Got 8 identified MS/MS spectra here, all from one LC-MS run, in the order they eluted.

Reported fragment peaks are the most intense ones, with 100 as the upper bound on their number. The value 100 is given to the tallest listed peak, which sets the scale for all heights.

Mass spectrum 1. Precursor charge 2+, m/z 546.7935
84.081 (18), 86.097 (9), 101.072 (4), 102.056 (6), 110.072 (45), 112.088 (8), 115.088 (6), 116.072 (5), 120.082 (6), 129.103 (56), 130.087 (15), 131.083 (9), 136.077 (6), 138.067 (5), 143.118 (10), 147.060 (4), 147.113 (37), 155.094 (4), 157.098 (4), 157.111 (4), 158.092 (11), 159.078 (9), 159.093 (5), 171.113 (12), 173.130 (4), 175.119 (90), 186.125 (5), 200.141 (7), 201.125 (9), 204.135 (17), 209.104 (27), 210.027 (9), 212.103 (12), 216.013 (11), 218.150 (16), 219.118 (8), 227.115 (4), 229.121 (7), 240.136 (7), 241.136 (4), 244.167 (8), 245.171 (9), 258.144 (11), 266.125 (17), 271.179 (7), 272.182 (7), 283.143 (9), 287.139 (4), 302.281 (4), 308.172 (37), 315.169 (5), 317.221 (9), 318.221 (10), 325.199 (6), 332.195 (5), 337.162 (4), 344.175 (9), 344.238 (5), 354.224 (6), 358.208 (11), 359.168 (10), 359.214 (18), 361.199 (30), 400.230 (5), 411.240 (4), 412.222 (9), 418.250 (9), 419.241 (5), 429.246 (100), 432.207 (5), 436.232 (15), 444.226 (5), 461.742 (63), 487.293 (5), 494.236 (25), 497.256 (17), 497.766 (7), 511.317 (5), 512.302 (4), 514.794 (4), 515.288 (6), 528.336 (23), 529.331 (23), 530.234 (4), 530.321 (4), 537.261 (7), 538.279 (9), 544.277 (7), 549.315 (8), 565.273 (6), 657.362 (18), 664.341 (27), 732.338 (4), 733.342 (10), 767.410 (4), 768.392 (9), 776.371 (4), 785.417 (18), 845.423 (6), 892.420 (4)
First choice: VAHQIDPNAK (0.99)
Peak identities: 84.081 is imm. K-NH3; 86.097 is imm. L/I; 101.072 is imm. Q; 110.072 is imm. H; 129.103 is y1-H2O; 130.087 is y1-NH3; 143.118 is a2; 147.113 is y1; 171.113 is b2; 200.141 is y2-H2O; 201.125 is y2-NH3; 209.104 is int AH; 212.103 is int PN; 218.150 is y2; 266.125 is int HQ; 283.143 is int PNA; 308.172 is b3; 315.169 is y3-NH3; 332.195 is y3; 337.162 is int AHQ; 412.222 is y4-NH3; 429.246 is y4; 436.232 is b4; 461.742 is y8++; 494.236 is int HQID; 497.256 is y9++; 538.279 is precursor-NH3++; 544.277 is y5; 549.315 is b5; 657.362 is y6; 664.341 is b6; 767.410 is y7-H2O; 768.392 is y7-NH3; 785.417 is y7

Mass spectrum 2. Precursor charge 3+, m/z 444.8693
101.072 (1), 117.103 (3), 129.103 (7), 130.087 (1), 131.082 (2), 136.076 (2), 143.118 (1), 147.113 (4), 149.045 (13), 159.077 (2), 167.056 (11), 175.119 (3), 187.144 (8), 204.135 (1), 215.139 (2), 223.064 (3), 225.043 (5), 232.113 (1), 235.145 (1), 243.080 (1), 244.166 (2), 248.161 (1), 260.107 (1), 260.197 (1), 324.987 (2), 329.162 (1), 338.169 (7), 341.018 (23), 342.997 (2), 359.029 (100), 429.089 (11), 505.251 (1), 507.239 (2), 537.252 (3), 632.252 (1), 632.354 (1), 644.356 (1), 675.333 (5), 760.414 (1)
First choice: VC(+57.02)PSM(+15.99)DHEITK (0.90)
Peak identities: 129.103 is y1-H2O; 130.087 is y1-NH3; 147.113 is y1; 232.113 is a2; 248.161 is y2; 260.107 is b2; 329.162 is a3; 505.251 is y9-CH4SO++; 537.252 is y9++

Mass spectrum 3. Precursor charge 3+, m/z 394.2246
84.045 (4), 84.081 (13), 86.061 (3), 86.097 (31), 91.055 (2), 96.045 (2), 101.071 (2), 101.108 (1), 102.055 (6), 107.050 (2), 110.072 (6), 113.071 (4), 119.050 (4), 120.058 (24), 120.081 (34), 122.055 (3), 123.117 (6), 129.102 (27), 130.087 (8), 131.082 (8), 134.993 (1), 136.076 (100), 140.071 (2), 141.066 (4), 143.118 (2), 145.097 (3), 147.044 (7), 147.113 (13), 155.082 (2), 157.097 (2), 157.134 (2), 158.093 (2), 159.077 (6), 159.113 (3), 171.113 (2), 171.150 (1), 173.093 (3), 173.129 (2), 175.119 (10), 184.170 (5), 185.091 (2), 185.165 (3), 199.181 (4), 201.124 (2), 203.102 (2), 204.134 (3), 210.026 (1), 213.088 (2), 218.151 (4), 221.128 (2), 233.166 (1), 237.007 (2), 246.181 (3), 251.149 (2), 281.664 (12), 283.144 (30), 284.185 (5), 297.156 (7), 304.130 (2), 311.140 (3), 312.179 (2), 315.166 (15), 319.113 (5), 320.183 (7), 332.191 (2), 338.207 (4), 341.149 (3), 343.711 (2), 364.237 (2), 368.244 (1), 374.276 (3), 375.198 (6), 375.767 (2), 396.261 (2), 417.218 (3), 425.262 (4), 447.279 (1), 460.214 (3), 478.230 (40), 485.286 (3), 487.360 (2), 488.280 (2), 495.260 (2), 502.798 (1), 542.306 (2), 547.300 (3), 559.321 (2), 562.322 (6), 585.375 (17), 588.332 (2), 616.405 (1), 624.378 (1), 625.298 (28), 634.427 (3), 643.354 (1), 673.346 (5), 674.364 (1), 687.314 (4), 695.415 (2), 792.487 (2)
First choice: GTETGTFIKVK (0.99)
Peak identities: 84.045 is imm. E-H2O; 84.081 is imm. K-NH3; 86.097 is imm. L/I; 101.108 is imm. K; 102.055 is imm. E; 120.081 is imm. F; 129.102 is y1-H2O; 130.087 is y1-NH3; 131.082 is a2; 141.066 is b2-H2O; 147.113 is y1; 159.077 is b2; 246.181 is y2; 368.244 is y6++; 374.276 is y3; 447.279 is y8++; 487.360 is y4; 502.798 is y9-H2O++; 562.322 is y10++; 634.427 is y5; 792.487 is y7

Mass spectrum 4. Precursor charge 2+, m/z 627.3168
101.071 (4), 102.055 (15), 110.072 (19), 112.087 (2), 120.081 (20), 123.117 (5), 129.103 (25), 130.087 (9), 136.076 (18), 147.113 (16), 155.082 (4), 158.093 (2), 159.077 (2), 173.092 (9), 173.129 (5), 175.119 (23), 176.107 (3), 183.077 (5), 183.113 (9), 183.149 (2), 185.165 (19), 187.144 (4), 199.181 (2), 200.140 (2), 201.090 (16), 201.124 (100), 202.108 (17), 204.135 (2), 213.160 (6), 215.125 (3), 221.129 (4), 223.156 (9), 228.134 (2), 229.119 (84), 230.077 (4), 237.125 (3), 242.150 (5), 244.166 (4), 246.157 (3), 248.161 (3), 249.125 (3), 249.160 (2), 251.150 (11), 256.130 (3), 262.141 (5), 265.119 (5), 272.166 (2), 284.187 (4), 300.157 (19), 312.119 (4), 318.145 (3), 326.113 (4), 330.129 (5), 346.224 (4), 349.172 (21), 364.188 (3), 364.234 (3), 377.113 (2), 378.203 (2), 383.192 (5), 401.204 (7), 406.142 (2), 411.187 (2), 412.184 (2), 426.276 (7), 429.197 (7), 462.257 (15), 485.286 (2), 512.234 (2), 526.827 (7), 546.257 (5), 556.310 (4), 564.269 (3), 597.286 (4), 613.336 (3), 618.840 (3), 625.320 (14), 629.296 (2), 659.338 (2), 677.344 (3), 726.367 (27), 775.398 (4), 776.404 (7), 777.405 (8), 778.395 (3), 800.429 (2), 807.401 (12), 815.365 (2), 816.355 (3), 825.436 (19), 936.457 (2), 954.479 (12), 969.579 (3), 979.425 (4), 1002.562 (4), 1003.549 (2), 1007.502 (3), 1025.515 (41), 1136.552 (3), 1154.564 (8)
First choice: VEAEVTYLSDK (0.99)
Peak identities: 102.055 is imm. E; 129.103 is y1-H2O; 130.087 is y1-NH3; 136.076 is imm. Y; 147.113 is y1; 201.124 is a2; 229.119 is b2; 237.125 is int TY-CO; 262.141 is y2; 265.119 is int TY; 300.157 is b3; 312.119 is int EAE-H2O; 330.129 is int EAE; 349.172 is y3; 364.188 is int VTY; 378.203 is int TYL; 401.204 is a4; 411.187 is b4-H2O; 429.197 is b4; 462.257 is y4; 625.320 is y5; 726.367 is y6; 825.436 is y7; 954.479 is y8; 1007.502 is y9-H2O; 1025.515 is y9; 1136.552 is y10-H2O; 1154.564 is y10

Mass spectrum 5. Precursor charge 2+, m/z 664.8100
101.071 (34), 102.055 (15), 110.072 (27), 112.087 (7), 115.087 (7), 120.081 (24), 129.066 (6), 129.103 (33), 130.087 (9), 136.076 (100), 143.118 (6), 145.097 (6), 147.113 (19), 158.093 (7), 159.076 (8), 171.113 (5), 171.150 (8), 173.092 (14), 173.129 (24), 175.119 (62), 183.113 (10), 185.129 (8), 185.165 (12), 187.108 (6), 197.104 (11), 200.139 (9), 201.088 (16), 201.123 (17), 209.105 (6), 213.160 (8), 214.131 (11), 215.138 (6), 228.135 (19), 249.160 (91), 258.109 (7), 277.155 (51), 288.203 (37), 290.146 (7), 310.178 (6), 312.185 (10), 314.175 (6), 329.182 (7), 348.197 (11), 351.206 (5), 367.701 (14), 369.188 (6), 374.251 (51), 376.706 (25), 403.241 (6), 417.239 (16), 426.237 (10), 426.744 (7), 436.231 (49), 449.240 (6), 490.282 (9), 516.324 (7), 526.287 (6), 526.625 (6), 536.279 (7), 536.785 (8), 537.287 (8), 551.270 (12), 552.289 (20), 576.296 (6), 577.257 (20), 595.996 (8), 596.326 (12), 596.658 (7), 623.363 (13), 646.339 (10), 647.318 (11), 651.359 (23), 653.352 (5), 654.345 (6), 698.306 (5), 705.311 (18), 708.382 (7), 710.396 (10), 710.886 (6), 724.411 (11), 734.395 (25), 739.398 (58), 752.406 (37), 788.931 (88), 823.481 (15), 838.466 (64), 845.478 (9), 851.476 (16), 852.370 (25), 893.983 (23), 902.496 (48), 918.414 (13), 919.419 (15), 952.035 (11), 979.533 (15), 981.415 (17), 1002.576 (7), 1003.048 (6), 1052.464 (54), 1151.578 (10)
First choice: YLAEFQSAEDR (0.99)
Peak identities: 101.071 is imm. Q; 102.055 is imm. E; 112.087 is imm. R-NH3; 120.081 is imm. F; 136.076 is imm. Y; 158.093 is y1-NH3; 175.119 is y1; 249.160 is a2; 277.155 is b2; 290.146 is y2; 348.197 is b3; 577.257 is y5; 705.311 is y6; 981.415 is y8; 1052.464 is y9
Further peaks fit a co-eluting peptide: GRPPSGVTVQVVGIRPQSEGHVELR [z=4] - 214.131 is b2; 288.203 is y2; 552.289 is b6; 651.359 is b7; 710.396 is y6; 752.406 is b8; 851.476 is b9; 979.533 is b10; 1151.578 is y10

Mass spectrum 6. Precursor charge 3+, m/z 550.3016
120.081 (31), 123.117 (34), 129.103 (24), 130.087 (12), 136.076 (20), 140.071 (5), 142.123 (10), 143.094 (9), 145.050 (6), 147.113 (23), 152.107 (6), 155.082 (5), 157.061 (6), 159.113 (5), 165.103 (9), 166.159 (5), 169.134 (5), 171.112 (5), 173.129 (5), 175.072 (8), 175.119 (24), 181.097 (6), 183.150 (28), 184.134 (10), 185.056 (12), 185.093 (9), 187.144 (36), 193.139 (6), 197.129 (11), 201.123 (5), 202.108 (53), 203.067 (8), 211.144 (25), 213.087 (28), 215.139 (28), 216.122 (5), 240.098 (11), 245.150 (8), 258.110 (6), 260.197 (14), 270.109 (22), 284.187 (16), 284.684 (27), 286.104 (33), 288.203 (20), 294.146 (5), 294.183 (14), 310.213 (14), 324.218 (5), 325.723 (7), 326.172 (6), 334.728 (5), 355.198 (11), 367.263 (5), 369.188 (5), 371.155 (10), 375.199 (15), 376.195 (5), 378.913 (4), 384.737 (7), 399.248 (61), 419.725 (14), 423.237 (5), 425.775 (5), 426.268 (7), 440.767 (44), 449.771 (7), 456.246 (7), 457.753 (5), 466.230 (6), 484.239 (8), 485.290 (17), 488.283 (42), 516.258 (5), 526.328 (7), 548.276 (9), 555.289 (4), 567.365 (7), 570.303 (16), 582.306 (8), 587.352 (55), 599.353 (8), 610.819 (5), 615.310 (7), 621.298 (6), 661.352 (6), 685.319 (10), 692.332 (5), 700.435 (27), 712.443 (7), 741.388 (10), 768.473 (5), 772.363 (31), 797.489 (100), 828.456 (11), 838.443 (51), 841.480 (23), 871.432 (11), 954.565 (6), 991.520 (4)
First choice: LTITGPDLPSVEHAAK (0.99)
Peak identities: 129.103 is y1-H2O; 130.087 is y1-NH3; 147.113 is y1; 187.144 is a2; 197.129 is b2-H2O; 201.123 is y2-NH3; 215.139 is b2; 310.213 is b3-H2O; 419.725 is y8++; 555.289 is y5; 582.306 is y11++; 610.819 is y12++; 741.388 is y7; 838.443 is y8
Further peaks fit a co-eluting peptide: DSTPLVLAER [z=2] - 175.119 is y1; 203.067 is b2; 375.199 is y3; 488.283 is y4; 587.352 is y5; 700.435 is y6; 797.489 is y7

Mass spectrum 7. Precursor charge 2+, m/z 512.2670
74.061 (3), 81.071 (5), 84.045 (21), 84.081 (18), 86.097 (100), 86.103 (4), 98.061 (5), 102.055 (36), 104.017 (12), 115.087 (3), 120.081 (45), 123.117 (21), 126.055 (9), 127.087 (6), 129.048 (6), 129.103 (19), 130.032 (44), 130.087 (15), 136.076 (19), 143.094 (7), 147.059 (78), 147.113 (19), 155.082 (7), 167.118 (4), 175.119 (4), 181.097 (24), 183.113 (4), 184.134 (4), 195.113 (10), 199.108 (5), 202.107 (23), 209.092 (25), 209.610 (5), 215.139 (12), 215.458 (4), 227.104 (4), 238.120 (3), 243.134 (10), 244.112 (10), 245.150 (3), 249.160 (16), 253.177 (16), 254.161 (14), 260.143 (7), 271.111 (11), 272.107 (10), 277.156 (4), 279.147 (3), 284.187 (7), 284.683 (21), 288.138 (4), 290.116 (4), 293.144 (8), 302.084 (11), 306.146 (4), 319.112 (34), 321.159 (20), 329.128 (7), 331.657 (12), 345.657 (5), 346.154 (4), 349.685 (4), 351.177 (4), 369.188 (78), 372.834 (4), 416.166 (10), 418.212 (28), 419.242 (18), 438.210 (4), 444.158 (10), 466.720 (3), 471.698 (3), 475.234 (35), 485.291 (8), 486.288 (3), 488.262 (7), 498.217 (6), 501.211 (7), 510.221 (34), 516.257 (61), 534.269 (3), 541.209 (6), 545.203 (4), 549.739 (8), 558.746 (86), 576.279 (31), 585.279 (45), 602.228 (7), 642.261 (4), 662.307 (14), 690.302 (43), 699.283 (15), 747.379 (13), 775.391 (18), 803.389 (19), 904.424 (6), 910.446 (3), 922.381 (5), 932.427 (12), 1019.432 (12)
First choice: IYNVDPFR (0.95)
Peak identities: 86.097 is imm. L/I; 120.081 is imm. F; 136.076 is imm. Y; 175.119 is y1; 249.160 is a2; 277.156 is b2; 419.242 is y3; 516.257 is y4-H2O; 534.269 is y4; 747.379 is y6; 910.446 is y7

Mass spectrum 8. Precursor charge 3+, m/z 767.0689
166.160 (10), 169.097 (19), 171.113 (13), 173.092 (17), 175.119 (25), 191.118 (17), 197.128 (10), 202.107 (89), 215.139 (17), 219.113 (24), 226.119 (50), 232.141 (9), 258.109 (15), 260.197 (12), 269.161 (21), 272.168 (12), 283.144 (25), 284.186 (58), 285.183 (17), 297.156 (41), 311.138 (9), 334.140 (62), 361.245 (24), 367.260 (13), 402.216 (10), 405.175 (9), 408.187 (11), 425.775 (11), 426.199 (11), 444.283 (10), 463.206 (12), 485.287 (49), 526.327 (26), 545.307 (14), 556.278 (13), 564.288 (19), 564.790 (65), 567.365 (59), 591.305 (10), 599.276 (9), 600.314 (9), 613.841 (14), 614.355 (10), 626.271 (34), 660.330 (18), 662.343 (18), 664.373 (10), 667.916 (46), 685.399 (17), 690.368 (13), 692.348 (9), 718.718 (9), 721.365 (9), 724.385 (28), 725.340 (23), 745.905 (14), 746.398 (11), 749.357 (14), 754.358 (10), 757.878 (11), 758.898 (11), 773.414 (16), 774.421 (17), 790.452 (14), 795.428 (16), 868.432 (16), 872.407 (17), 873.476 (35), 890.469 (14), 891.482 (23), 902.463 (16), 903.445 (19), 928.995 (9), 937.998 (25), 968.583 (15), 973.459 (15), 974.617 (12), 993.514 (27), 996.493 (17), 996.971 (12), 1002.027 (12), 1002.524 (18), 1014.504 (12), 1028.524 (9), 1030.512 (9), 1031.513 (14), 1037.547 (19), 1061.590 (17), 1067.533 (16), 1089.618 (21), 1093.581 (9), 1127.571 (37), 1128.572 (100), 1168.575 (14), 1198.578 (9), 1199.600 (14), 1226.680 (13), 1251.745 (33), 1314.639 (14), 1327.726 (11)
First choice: AGPAQEGVVYTHDALTNTITIK (0.99)
Peak identities: 226.119 is b3; 260.197 is y2; 269.161 is a4; 297.156 is b4; 361.245 is y3; 408.187 is b5-NH3; 426.199 is int PAQE; 545.307 is y10++; 613.841 is y11++; 724.385 is y20+++; 795.428 is y14++; 873.476 is y16++; 928.995 is y17-H2O++; 937.998 is y17++; 993.514 is y18-NH3++; 1002.027 is y18++; 1002.524 is y18++ isotope; 1037.547 is y19++; 1089.618 is y10; 1226.680 is y11; 1327.726 is y12
Further peaks fit a co-eluting peptide: FADAPQEIDAELGR [z=2] - 175.119 is y1; 219.113 is b2; 232.141 is y2; 334.140 is b3; 405.175 is b4; 660.330 is y6; 773.414 is y7; 902.463 is y8; 1030.512 is y9; 1127.571 is y10

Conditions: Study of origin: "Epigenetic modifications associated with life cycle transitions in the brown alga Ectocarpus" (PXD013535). The sample originates from Ectocarpus siliculosus. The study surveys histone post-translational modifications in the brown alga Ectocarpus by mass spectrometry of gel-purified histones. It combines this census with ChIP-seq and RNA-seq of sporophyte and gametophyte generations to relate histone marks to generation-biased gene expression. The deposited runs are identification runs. The digestion used trypsin. Instrument: Q Exactive HF-X (fragmentation by HCD).